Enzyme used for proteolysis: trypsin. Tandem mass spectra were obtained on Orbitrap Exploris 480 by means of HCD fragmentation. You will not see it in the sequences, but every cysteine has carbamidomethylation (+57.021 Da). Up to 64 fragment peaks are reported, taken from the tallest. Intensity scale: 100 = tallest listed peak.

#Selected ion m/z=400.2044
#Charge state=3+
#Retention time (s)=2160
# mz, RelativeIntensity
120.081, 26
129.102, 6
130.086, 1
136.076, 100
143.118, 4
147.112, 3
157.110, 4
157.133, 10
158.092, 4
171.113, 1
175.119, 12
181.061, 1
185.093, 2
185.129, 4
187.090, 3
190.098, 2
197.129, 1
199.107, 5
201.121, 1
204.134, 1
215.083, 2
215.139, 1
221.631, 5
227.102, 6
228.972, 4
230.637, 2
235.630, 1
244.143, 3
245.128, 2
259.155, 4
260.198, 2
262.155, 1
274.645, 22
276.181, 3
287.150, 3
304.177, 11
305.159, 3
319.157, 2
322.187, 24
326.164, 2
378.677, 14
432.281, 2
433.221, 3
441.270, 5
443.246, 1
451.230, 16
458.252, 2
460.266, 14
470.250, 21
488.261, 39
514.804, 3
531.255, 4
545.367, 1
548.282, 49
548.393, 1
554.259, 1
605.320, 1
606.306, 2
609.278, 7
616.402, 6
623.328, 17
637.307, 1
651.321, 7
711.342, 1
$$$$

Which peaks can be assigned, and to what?
y1 +R at 175.119 | y2 +F at 322.187 | y3 +E at 451.230 | y4 +P at 548.282 | y4 2+ at 274.645 | y5 +Y at 711.342 | b2 +RF at 304.177 | b3 2+ +P at 201.121 | b4 +S at 488.261 | b5 +Y at 651.321 | b5 2+ at 326.164 | y1-H2O at 157.110 | y1-NH3 at 158.092 | y2-NH3 at 305.159 | y3-H2O at 433.221 | y4-NH3 at 531.255 | b2-NH3 at 287.150 | b4-H2O at 470.250 | b4-H2O 2+ at 235.630 | a2 at 276.181 | a4 at 460.266 | a5 at 623.328 | int PS at 185.093 | int PE-CO at 199.107 | int PE at 227.102 | int FP at 245.128 | immonium F at 120.081 | immonium Y at 136.076

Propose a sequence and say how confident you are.
RFPSYPEFR
Match confidence: confident, 99%

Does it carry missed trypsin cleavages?
Number missed: 1, directly after R1.

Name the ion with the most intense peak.
The ion immonium Y accounts for m/z 136.076: the immonium ion of tyrosine.

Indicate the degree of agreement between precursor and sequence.
m/z calculated: 400.2050. Resulting error: -1.4 ppm.